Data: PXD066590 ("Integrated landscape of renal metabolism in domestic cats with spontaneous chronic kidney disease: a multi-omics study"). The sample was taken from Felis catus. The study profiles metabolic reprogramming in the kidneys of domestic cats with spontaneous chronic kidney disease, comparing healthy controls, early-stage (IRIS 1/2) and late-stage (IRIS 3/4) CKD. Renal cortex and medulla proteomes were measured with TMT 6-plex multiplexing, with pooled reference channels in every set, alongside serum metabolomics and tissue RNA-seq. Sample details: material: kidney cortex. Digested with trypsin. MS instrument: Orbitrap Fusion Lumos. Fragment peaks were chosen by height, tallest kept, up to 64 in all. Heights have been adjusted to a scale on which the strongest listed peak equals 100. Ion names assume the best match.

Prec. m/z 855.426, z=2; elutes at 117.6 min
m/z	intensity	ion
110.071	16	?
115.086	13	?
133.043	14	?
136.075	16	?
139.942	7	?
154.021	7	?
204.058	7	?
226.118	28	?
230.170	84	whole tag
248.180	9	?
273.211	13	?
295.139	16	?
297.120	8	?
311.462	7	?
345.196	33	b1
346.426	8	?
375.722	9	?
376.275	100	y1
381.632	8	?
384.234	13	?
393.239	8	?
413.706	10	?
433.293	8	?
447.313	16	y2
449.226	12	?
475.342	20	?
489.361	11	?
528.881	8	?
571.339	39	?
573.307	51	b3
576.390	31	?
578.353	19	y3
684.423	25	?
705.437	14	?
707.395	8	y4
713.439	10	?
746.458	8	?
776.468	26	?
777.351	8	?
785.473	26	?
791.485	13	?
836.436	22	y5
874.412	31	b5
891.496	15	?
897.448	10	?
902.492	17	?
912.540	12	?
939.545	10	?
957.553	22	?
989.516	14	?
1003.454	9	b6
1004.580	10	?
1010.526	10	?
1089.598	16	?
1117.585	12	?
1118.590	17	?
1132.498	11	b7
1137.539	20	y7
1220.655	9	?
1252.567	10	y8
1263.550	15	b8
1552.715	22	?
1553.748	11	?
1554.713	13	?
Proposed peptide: (tmt)-DLDWDEEMAK(tmt) (prob. 99%)
PTMs: a TMT 6/10/11-plex tag on the N-terminus and a TMT 6/10/11-plex tag on K10 | Intensity explained: 38% | Source protein: Acyl-CoA synthetase short-chain family member 3, mitochondrial (ACSS3, A0ABI7XHX6) | Taxon: Felis catus | Neutral mass: 1708.837 Da | Order not fixed by the main ion series: W4-D5
Further peaks fit a co-eluting peptide: (tmt)-GGINLTATC(cam)PQSELDAETVK(tmt) (3+, m/z 854.79): y2 475.342, b4 571.339, y3 576.390, b5 684.423, y4 705.437, y5 776.468, b6 785.473, y6 891.496, b8 957.553, y7 1004.580, b9 1117.585, y9 1220.655